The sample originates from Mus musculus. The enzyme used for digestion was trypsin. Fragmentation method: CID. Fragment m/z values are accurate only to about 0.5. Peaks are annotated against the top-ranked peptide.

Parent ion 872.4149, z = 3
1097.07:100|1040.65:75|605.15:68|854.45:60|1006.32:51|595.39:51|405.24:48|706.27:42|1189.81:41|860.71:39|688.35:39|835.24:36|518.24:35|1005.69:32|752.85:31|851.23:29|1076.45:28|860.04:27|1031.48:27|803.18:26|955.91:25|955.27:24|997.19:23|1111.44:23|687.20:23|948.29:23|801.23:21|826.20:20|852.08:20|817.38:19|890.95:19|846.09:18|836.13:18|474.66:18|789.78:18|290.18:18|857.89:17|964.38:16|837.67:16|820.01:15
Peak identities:
- 290.18: y2 +DR
- 405.24: y3 +D
- 518.24: y4 +I
- 605.15: y5 +S
- 706.27: y6 +T
- 835.24: y7 +E
- 964.38: y8 +E
- 1111.44: y9 +F
- 687.20: b4
- 801.23: b5 +N
- 948.29: b6 +F
- 1076.45: b7 +Q
- 1189.81: b8 +L
- 688.35: b10++ +GE
- 752.85: b11++ +E
- 890.95: b13++ +FE
- 955.27: b14++ +E
- 1006.32: b15++ +T
- 997.19: b15-H2O++
- 1040.65: b16-H2O++
- 1097.07: b17-H2O++
- 817.38: y7-H2O or b12-H2O++
- 826.20: b12++ or y14-NH3++
- 836.13: y7 isotope
ID: [TMT6plex]-NTEINFQLGEEFEETSIDDR
Confidence in the match: 99%
Mods: a TMT 6/10/11-plex tag on the N-terminus
Calculated monoisotopic mass: 2614.2238 Da
Mass error: -0.3 ppm
Bond coverage: 14 of 19
Species: Mus musculus